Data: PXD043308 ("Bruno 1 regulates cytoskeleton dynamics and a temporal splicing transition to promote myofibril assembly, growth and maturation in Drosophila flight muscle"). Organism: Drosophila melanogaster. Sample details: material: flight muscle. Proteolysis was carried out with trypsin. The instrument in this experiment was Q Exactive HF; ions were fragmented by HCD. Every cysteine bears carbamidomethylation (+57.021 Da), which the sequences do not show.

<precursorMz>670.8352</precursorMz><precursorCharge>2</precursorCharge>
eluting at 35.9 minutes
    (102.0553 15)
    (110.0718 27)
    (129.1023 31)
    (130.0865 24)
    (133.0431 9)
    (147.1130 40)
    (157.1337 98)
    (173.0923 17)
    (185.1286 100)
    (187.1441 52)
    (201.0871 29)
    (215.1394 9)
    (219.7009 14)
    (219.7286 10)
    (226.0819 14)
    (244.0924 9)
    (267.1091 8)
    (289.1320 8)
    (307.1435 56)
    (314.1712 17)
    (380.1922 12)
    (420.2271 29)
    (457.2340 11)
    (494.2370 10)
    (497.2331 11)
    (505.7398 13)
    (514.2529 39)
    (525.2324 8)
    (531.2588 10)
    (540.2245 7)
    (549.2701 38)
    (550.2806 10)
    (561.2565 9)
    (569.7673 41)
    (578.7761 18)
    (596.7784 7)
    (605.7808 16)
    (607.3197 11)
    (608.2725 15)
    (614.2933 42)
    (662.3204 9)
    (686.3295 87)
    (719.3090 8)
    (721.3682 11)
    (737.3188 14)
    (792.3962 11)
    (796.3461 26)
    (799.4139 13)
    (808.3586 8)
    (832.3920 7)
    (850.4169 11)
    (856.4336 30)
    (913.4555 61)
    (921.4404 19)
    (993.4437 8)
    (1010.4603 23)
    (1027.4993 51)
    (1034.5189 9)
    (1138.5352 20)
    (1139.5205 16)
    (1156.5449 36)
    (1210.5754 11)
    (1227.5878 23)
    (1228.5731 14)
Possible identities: {"IAENGGIHELCK": 0.99}
Mods: only the fixed ones | Matched intensity: 80% | Order not shown by the fragments: none
Explained peaks: 147.11 [y1] | 307.14 [y2] | 420.23 [y3] | 549.27 [y4] | 686.33 [y5] | 799.41 [y6] | 856.43 [y7] | 913.46 [y8] | 457.23 [y8^2] | 1027.50 [y9] | 514.25 [y9^2] | 1156.54 [y10] | 578.78 [y10^2] | 1227.59 [y11] | 614.29 [y11^2] | 185.13 [b2] | 314.17 [b3] | 792.40 [b8] | 921.44 [b9] | 1034.52 [b10] | 129.10 [y1-H2O] | 130.09 [y1-NH3] | 289.13 [y2-H2O] | 531.26 [y4-H2O] | 505.74 [y9-NH3^2] | 1138.54 [y10-H2O] | 1139.52 [y10-NH3] | 569.77 [y10-H2O^2] | 605.78 [y11-NH3^2] | 525.23 [b6-NH3] | 157.13 [a2] | 662.32 [precursor-NH3^2] | 173.09 [AE-CO internal] | 201.09 [AE internal] | 226.08 [EN-H2O internal] | 244.09 [EN internal] | 267.11 [HE internal] | 380.19 [IHE internal] | 540.22 [HELC internal] | 102.06 [immonium E] | 110.07 [immonium H] | 133.04 [immonium C(cam)]